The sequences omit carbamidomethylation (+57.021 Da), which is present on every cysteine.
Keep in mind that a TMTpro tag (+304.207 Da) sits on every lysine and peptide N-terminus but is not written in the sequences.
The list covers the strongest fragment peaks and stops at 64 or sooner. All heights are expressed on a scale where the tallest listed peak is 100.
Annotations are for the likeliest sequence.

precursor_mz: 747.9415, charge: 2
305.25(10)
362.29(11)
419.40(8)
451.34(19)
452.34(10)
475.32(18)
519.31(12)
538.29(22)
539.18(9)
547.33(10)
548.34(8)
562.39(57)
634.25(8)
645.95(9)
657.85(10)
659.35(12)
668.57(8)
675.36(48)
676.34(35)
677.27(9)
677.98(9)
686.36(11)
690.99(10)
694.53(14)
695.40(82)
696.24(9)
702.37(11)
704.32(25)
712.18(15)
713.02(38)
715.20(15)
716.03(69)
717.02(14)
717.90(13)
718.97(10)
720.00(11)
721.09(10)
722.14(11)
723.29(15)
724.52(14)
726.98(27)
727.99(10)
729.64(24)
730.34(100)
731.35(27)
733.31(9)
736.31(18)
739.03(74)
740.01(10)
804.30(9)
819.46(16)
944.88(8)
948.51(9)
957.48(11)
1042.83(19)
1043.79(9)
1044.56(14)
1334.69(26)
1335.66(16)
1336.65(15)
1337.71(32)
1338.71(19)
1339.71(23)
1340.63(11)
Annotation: 451.34 [y1 +K], 538.29 [y2 +S], 819.46 [y5 +API], 948.51 [y6 +E], 419.40 [b1 +N], 547.33 [b2 +Q], 957.48 [b6], 1044.56 [b7 +S], 659.35 [b3-NH3], 730.34 [b4-NH3], 519.31 [a2], 739.03 [prec-H2O^2+], 539.18 [y2 13C], 731.35 [b4-NH3 13C]
Ranked matches:
1) NQEAPISK - probable
PTMs: only the fixed ones; Mass error: -1.0 ppm; Cleavages seen: 5 of 7; Protein's organism: Homo sapiens

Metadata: The biological source of the sample is Homo sapiens. Conditions of this sample: strain: HEK293; material: streptavidin pulldown of cell lysate; extract: biotinylated proteins (BASU proximity labelling, streptavidin enrichment); mixed conditions: ZIKV sfRNA-BoxB or control RNA motif, Zika virus or mock infection. The peptides result from digestion with trypsin. Instrument used: Q Exactive HF. Fragmentation used: CID. The fragment scans are low resolution (about ±0.5 m/z).